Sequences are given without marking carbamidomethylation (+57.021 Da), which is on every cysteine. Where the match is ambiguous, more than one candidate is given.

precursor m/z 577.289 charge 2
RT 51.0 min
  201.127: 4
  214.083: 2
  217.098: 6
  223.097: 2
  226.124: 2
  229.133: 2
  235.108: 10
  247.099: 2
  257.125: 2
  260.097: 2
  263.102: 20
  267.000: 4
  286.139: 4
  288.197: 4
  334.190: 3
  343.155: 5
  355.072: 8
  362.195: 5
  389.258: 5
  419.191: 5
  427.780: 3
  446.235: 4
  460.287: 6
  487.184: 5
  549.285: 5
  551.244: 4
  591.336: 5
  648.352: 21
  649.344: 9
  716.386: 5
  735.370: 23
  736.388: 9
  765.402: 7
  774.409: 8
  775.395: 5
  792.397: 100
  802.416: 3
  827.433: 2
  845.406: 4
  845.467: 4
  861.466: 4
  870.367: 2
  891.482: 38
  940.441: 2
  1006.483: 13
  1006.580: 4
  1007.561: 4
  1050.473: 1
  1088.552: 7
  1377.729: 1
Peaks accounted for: y3 at 389.258, y4 at 460.287, y5 at 591.336, y6 at 648.352, y7 at 735.370, y8 at 792.397, y9 at 891.482, y9++ at 446.235, y10 at 1006.483, b2 at 263.102, b4 at 419.191, a2 at 235.108
Sequence: FDVGSGMATIR
Assignment confidence: 0.99
Formula: C49H80N14O16S | Theoretical neutral mass: 1152.5597 Da | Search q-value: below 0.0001 | Observed mass: 1152.563 Da

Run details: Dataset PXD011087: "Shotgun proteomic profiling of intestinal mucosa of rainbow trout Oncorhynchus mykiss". The material is from Oncorhynchus mykiss. Protein cleavage by trypsin. The measurements were made on TripleTOF 5600.